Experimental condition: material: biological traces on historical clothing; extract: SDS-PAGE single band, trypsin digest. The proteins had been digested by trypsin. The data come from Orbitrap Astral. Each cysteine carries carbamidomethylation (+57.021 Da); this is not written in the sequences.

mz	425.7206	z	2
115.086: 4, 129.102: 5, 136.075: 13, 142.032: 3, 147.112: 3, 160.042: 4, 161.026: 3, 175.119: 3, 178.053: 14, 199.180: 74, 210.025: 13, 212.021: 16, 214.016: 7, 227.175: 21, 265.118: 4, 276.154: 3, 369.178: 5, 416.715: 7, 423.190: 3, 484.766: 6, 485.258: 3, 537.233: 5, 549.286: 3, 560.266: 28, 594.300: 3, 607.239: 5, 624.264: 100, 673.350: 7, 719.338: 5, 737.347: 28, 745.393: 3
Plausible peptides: {"LLSNM(+15.99)EK": "almost certain, 99%"}
Mods: oxidation on M5
Monoisotopic mass: 849.4266 Da
Error: +0.0 ppm
Explained intensity: 75%
Bonds covered: 6 of 6
Residues the ladder does not order: none
Marked peaks: y1 147.11; y2 276.15; y3 423.19; y4 537.23; y5 624.26; y6 737.35; y6 2+ 369.18; b2 227.18; y1-H2O 129.10; y5-CH4SO 560.27; y5-NH3 607.24; y6-CH4SO 673.35; y6-H2O 719.34; a2 199.18; precursor-H2O 2+ 416.72